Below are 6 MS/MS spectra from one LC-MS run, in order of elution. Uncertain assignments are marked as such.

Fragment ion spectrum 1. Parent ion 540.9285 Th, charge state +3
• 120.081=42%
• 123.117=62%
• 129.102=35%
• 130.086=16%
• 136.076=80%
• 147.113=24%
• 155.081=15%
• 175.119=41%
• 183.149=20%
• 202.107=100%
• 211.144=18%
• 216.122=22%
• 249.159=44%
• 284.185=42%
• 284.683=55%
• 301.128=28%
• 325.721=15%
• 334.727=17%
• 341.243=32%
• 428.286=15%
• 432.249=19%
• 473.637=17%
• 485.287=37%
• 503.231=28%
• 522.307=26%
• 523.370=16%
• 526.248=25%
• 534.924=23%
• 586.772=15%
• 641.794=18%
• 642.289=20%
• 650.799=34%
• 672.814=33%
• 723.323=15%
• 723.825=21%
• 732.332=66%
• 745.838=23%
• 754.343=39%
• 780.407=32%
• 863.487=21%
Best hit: unassigned

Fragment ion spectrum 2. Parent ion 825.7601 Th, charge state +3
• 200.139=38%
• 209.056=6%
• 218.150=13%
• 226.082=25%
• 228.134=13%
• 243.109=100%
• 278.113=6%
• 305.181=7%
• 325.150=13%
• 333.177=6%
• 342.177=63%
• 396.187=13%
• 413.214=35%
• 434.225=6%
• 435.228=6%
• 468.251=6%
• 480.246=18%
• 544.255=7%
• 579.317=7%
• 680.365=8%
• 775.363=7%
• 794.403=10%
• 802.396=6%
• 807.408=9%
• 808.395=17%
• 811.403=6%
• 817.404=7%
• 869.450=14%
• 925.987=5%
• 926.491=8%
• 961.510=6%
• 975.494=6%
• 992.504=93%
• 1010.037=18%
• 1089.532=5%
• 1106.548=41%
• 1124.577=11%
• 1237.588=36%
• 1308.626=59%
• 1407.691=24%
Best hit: NIDNPAIADIYTEHAH(+57.02)QVVVAK (less likely, 10%); NIDNPAIADIYTEH(+57.02)AHQVVVAK (less likely, 10%); NIDNPAIAD(+57.02)IYTEHAHQVVVAK (less likely, 5%); NIDNPAIADIYTE(+57.02)HAHQVVVAK (less likely, 5%); something else (more likely than not, 70%)
Same sequence; the site is what is uncertain.
Assignments under the best match:
• 200.139=38% [a2]
• 209.056=6% [none]
• 218.150=13% [y2]
• 226.082=25% [none]
• 228.134=13% [b2]
• 243.109=100% [none]
• 278.113=6% [none]
• 305.181=7% [none]
• 325.150=13% [b3-H2O]
• 333.177=6% [none]
• 342.177=63% [none]
• 396.187=13% [none]
• 413.214=35% [none]
• 434.225=6% [none]
• 435.228=6% [none]
• 468.251=6% [none]
• 480.246=18% [none]
• 544.255=7% [none]
• 579.317=7% [none]
• 680.365=8% [none]
• 775.363=7% [b14-H2O^2+]
• 794.403=10% [none]
• 802.396=6% [none]
• 807.408=9% [none]
• 808.395=17% [none]
• 811.403=6% [none]
• 817.404=7% [none]
• 869.450=14% [y15^2+]
• 925.987=5% [y16^2+]
• 926.491=8% [y16^2+ 13C]
• 961.510=6% [y17^2+]
• 975.494=6% [none]
• 992.504=93% [none]
• 1010.037=18% [y18^2+]
• 1089.532=5% [none]
• 1106.548=41% [none]
• 1124.577=11% [y20^2+]
• 1237.588=36% [none]
• 1308.626=59% [none]
• 1407.691=24% [none]

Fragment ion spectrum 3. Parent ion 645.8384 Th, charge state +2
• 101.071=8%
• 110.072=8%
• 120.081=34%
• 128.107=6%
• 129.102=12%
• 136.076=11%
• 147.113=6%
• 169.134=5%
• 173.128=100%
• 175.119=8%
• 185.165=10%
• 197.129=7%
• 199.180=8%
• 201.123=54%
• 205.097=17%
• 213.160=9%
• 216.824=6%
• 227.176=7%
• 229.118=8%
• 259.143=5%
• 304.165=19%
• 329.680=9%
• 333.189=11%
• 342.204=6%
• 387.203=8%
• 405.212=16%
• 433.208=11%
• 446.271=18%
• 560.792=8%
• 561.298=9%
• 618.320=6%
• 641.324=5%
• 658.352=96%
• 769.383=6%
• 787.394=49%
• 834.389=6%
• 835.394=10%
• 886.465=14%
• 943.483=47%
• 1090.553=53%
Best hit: not identified

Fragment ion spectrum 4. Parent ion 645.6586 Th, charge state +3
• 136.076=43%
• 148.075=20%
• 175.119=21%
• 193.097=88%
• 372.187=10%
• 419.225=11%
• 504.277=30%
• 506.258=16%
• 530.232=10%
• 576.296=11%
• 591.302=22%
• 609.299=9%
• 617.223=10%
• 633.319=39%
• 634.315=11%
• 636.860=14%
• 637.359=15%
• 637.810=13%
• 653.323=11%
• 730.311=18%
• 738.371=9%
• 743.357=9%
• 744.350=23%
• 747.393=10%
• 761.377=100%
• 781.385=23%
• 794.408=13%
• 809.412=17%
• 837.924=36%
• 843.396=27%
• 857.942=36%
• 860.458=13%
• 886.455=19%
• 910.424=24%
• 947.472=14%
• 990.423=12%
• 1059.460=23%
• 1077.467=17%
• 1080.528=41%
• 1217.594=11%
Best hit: YPSLSLH(+57.02)GIEGAFSGSGAK (less likely, 30%); (+57.02)-YPSLSLHGIEGAFSGSGAK (less likely, 30%); something else (about even, 40%)
Same sequence; the site is what is uncertain.
Assignments under the best match:
• 136.076=43% [Y immonium]
• 148.075=20% [none]
• 175.119=21% [none]
• 193.097=88% [none]
• 372.187=10% [none]
• 419.225=11% [y5]
• 504.277=30% [none]
• 506.258=16% [y6]
• 530.232=10% [none]
• 576.296=11% [none]
• 591.302=22% [y18^3+]
• 609.299=9% [none]
• 617.223=10% [none]
• 633.319=39% [none]
• 634.315=11% [none]
• 636.860=14% [none]
• 637.359=15% [none]
• 637.810=13% [y13^2+]
• 653.323=11% [y7]
• 730.311=18% [none]
• 738.371=9% [none]
• 743.357=9% [none]
• 744.350=23% [none]
• 747.393=10% [none]
• 761.377=100% [none]
• 781.385=23% [y9]
• 794.408=13% [y16^2+]
• 809.412=17% [none]
• 837.924=36% [y17^2+]
• 843.396=27% [none]
• 857.942=36% [none]
• 860.458=13% [none]
• 886.455=19% [y18^2+]
• 910.424=24% [y10]
• 947.472=14% [none]
• 990.423=12% [none]
• 1059.460=23% [none]
• 1077.467=17% [none]
• 1080.528=41% [y12]
• 1217.594=11% [none]

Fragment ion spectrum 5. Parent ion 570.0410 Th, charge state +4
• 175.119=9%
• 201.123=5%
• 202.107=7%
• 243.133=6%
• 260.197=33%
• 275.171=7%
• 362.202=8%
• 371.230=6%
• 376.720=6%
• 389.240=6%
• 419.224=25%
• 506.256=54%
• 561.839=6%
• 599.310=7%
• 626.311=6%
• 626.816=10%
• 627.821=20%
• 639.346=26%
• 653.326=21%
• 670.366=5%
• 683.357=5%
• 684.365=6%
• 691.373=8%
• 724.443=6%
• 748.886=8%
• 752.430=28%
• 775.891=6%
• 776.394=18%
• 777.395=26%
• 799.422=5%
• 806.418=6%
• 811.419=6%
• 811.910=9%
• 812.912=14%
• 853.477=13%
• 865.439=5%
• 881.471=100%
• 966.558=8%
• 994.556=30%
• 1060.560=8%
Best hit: (+57.02)-WRYPSLSLHGIEGAFSGSGAK (about even, 50%); WRYPSLSLH(+57.02)GIEGAFSGSGAK (less likely, 5%); something else (about even, 45%)
Same sequence; the site is what is uncertain.
Assignments under the best match:
• 175.119=9% [none]
• 201.123=5% [y2-NH3]
• 202.107=7% [none]
• 243.133=6% [none]
• 260.197=33% [none]
• 275.171=7% [y3]
• 362.202=8% [y4]
• 371.230=6% [none]
• 376.720=6% [none]
• 389.240=6% [none]
• 419.224=25% [y5]
• 506.256=54% [y6]
• 561.839=6% [none]
• 599.310=7% [b9^2+]
• 626.311=6% [none]
• 626.816=10% [none]
• 627.821=20% [b10^2+]
• 639.346=26% [none]
• 653.326=21% [y7]
• 670.366=5% [none]
• 683.357=5% [none]
• 684.365=6% [b11^2+]
• 691.373=8% [none]
• 724.443=6% [none]
• 748.886=8% [b12^2+]
• 752.430=28% [none]
• 775.891=6% [none]
• 776.394=18% [none]
• 777.395=26% [b13^2+]
• 799.422=5% [none]
• 806.418=6% [none]
• 811.419=6% [none]
• 811.910=9% [none]
• 812.912=14% [b14^2+]
• 853.477=13% [none]
• 865.439=5% [none]
• 881.471=100% [none]
• 966.558=8% [none]
• 994.556=30% [none]
• 1060.560=8% [b8]

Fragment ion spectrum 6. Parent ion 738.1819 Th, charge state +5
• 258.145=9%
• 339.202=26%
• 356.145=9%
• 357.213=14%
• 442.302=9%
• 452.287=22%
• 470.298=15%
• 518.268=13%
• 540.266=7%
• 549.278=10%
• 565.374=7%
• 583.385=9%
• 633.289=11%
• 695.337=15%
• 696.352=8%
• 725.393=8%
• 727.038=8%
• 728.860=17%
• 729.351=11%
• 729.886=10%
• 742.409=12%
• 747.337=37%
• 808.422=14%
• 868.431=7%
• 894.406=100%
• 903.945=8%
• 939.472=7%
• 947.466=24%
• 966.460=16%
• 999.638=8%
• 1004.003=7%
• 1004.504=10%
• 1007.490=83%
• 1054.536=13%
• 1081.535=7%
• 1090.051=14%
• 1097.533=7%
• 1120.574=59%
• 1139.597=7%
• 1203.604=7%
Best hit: QSKPVTTPEEIAQVATISAN(+0.98)GDKDIGNIISDAM(+15.99)KK (more likely than not, 80%); QSKPVTTPEEIAQVATISANGDKDIGN(+0.98)IISDAM(+15.99)KK (less likely, 5%)
Same sequence; the site is what is uncertain.
Assignments under the best match:
• 258.145=9% [none]
• 339.202=26% [none]
• 356.145=9% [internal PEE]
• 357.213=14% [internal KDI]
• 442.302=9% [none]
• 452.287=22% [none]
• 470.298=15% [none]
• 518.268=13% [none]
• 540.266=7% [b10-H2O^2+]
• 549.278=10% [b10^2+]
• 565.374=7% [none]
• 583.385=9% [none]
• 633.289=11% [none]
• 695.337=15% [y6]
• 696.352=8% [b13-H2O^2+]
• 725.393=8% [b7-NH3]
• 727.038=8% [y21^3+]
• 728.860=17% [none]
• 729.351=11% [none]
• 729.886=10% [none]
• 742.409=12% [b7]
• 747.337=37% [none]
• 808.422=14% [y7]
• 868.431=7% [y16^2+]
• 894.406=100% [none]
• 903.945=8% [y17^2+]
• 939.472=7% [none]
• 947.466=24% [y18^2+]
• 966.460=16% [none]
• 999.638=8% [none]
• 1004.003=7% [y19^2+]
• 1004.504=10% [y19^2+ 13C]
• 1007.490=83% [none]
• 1054.536=13% [y20^2+]
• 1081.535=7% [y21-NH3^2+]
• 1090.051=14% [y21^2+]
• 1097.533=7% [b10]
• 1120.574=59% [none]
• 1139.597=7% [y22^2+]
• 1203.604=7% [y23^2+]

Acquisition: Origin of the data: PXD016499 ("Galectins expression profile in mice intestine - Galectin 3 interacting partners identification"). Species sampled: Mus musculus. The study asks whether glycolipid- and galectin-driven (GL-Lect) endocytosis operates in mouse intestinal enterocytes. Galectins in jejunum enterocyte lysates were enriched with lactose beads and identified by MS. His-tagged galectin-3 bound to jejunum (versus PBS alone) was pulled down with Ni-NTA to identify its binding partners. Enzymatic digestion was performed using trypsin. The peptide ions were fragmented by HCD.